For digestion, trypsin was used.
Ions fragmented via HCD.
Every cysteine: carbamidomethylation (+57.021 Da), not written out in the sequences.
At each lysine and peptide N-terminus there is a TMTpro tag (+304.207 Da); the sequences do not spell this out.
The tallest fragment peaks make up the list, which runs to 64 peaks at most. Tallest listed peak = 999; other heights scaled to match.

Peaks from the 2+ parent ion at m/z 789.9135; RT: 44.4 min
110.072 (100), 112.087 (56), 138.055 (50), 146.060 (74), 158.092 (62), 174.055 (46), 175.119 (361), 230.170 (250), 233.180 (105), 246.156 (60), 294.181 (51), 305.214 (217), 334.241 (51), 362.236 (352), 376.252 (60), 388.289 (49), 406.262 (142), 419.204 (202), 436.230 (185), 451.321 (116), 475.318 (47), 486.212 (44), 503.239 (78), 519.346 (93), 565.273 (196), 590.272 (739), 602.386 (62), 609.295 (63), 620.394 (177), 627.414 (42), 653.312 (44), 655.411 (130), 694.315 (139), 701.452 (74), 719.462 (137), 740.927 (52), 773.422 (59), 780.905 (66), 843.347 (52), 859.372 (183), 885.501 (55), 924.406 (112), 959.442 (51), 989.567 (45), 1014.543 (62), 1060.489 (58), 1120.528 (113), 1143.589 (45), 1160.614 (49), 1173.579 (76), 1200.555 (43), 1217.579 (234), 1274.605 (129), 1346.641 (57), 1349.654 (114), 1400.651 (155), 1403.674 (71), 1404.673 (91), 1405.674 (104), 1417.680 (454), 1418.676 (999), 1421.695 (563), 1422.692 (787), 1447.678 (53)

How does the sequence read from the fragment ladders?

Precursor m/z = 789.9135, charge = 2+, neutral mass = 1577.812 Da.

y series from the C-terminal end, starting value H2O + H+ (19.018):
y1 175.119: +156.101 = R
y2 246.156: +71.037 = A
y3 436.230: +190.074 = W(+3.99)
y4 565.273: +129.043 = E
y5 694.315: +129.042 = E
y7 924.406: +230.091 = perhaps E + T, or M + V (order unknown)
y9 1120.528: +196.122 = perhaps P + V (order unknown)
y10 1217.579: +97.051 = P
How far from the last y ion to MH+? 361.24 = G with the terminal +304.21

Starting from a proton (1.007), the b series reads from the N-terminus:
b1 362.236: +361.229 = G with the terminal +304.21
b? 655.411: +293.175 = perhaps H + R (order unknown)
b? 885.501: +230.090 = perhaps E + T, or M + V (order unknown)
b? 1014.543: +129.042 = E
b? 1143.589: +129.046 = E
From the final b ion to the whole peptide (MH+ minus water): 417.22 = a stretch that the mass alone does not identify

These singly charged ions give only part of the sequence: GP<196.122><230.090>EEW[Trp->Kynurenin]AR.

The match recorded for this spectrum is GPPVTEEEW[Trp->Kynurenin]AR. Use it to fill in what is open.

196.122 = PV (calculated 196.121)
230.090 = TE (calculated 230.090)
The whole peptide comes to 1577.801 Da, against 1577.812 measured.

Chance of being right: 90%
Explained peaks: y(1) (175.119), y(2) (246.156), y(3) (436.230), y(4) (565.273), y(5) (694.315), y(7) (924.406), y(9) (1120.528), y(10) (1217.579), y(10)++ (609.295), b(1) (362.236), b(4) (655.411), b(6) (885.501), b(7) (1014.543), b(8) (1143.589), y(1)-NH3 (158.092), y(3)-NH3 (419.204), y(8)-H2O++ (503.239), y(10)-NH3 (1200.555), a(1) (334.241), a(4) (627.414), precursor-H2O++ (780.905), int(PPV) (294.181), int(PPVTEE) (653.312), R-NH3 immonium (112.087), whole tag (305.214)